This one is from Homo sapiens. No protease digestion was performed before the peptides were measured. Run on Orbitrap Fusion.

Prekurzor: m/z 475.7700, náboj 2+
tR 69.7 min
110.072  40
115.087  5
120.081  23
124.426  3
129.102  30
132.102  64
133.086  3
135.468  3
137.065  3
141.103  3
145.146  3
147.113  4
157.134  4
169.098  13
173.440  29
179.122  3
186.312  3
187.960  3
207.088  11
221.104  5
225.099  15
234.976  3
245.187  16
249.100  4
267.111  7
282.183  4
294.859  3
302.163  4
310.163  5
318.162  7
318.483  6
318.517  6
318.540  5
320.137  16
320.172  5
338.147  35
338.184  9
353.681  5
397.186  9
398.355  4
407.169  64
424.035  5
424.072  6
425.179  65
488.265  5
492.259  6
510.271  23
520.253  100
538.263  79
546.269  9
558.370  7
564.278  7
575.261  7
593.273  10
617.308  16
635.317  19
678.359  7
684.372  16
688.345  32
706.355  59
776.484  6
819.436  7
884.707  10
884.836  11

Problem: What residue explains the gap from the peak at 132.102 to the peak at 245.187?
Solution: Observed difference: 113.085. Matching residue: leucine or isoleucine (L/I). Residue mass: 113.084.

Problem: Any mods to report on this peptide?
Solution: No, nothing to report.

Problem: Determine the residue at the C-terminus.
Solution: Leucine or isoleucine, symbol L/I.

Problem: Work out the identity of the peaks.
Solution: 132.102 is y1, 245.187 is y2, 338.147 is b3, 425.179 is b4, 538.263 is b5, 635.317 is b6, 318.162 is b6++, 706.355 is b7, 353.681 is b7++, 819.436 is b8, 320.137 is b3-H2O, 407.169 is b4-H2O, 520.253 is b5-H2O, 617.308 is b6-H2O, 688.345 is b7-H2O, 397.186 is a4, 510.271 is a5, 678.359 is a7, 141.103 is internal PA-CO, 169.098 is internal PA, 207.088 is internal HS-H2O, 225.099 is internal HS, 249.100 is internal EH-H2O, 267.111 is internal EH, 282.183 is internal LPA, 320.172 is internal HSL-H2O, 338.184 is internal HSL, 110.072 is immonium H

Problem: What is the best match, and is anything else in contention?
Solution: AEHSLPALI
Confidence: 0.99

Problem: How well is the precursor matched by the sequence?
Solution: That is an error of +2.3 ppm, since the calculated m/z is 475.7689.

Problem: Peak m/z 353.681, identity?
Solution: Peak m/z 353.681 -> b7++: the first 7 residues (AEHSLPA), charge 2+.

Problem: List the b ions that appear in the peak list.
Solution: b3, b4, b5, b6, b7 and b8.

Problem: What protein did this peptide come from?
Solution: Programmed cell death protein 7 (PDCD7, Q8N8D1), residues 434 to 442.